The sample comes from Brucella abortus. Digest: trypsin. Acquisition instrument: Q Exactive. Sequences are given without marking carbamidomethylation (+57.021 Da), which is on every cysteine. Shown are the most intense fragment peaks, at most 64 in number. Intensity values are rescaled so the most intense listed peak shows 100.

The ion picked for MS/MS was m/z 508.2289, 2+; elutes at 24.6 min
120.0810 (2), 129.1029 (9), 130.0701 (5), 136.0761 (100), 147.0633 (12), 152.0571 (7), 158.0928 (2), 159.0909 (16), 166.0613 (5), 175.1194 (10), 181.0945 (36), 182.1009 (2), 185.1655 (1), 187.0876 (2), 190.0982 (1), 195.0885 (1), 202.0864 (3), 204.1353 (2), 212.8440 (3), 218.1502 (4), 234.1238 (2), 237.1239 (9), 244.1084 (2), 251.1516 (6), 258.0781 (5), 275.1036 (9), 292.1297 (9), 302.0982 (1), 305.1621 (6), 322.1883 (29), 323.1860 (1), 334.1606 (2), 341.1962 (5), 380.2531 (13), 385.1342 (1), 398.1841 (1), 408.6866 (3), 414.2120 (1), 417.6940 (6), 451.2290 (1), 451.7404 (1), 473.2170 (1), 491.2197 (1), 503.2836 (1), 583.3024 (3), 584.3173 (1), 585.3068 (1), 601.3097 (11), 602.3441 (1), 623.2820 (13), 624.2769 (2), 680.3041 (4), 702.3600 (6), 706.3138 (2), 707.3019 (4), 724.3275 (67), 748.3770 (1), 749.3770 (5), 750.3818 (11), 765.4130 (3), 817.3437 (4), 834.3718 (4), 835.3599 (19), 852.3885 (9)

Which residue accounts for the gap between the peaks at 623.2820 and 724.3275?
The spacing of 101.0455 matches threonine (T), whose residue mass is 101.0477.

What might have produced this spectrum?
YQTDGEFR, 99%

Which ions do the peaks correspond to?
120.0810 -> imm. F; 136.0761 -> imm. Y; 158.0928 -> y1-NH3; 175.1194 -> y1; 275.1036 -> b2-NH3; 292.1297 -> b2; 302.0982 -> internal DGE; 305.1621 -> y2-NH3; 322.1883 -> y2; 417.6940 -> y7-H2O 2+; 451.2290 -> y3; 623.2820 -> y5; 706.3138 -> y6-H2O; 707.3019 -> y6-NH3; 724.3275 -> y6; 834.3718 -> y7-H2O; 835.3599 -> y7-NH3; 852.3885 -> y7
Looks chimeric with: LHYVAVDAK, 2+, precursor 508.28. Ions: 218.1502 -> y2; 251.1516 -> b2; 414.2120 -> b3; 503.2836 -> y5; 584.3173 -> b5; 765.4130 -> y7